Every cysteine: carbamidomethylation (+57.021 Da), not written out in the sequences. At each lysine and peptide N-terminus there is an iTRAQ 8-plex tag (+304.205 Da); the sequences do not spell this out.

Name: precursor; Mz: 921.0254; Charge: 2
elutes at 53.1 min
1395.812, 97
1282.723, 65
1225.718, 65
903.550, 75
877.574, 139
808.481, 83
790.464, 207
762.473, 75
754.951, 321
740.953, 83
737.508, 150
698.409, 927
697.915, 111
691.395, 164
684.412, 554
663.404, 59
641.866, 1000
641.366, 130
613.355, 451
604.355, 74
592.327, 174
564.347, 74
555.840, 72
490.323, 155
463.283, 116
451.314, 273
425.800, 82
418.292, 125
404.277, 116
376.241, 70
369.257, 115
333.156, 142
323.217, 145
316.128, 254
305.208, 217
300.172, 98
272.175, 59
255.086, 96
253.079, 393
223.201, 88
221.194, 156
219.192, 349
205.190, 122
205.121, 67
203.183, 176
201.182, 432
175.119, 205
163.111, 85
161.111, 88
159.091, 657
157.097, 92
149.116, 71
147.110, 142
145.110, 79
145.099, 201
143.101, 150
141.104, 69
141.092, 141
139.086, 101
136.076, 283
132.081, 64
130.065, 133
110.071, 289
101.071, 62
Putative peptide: KIEMDGLLWGA
Certainty: near certain
Modified residues: only the fixed ones | Molecular formula: C70[13C]14H137N19[15N]2O22S | Mass error: -0.9 ppm | Intensity explained: 33% | Bond coverage: 5 of 10 | Protein: Elongation factor 1-delta protein (C7M84_015318, A0A3R7LWV0) | Protein positions: 286-296 | Taxon: Penaeus vannamei | Peptide ends: one end was not made by the enzyme
Explained peaks:
- y3, 333.156
- b1, 737.508
- b5, 1225.718
- b5++, 613.355
- b6, 1282.723
- b6++, 641.866
- b7, 1395.812
- b7++, 698.409
- b8++, 754.951
- b5-H2O++, 604.355
- imm. W, 159.091

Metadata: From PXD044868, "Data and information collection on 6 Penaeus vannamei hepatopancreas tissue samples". The specimen is from Penaeus vannamei. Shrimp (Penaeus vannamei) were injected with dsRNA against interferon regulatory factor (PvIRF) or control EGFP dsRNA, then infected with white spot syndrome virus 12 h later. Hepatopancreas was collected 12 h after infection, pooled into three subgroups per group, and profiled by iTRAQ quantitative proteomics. Digestion: trypsin. Acquired on Q Exactive HF.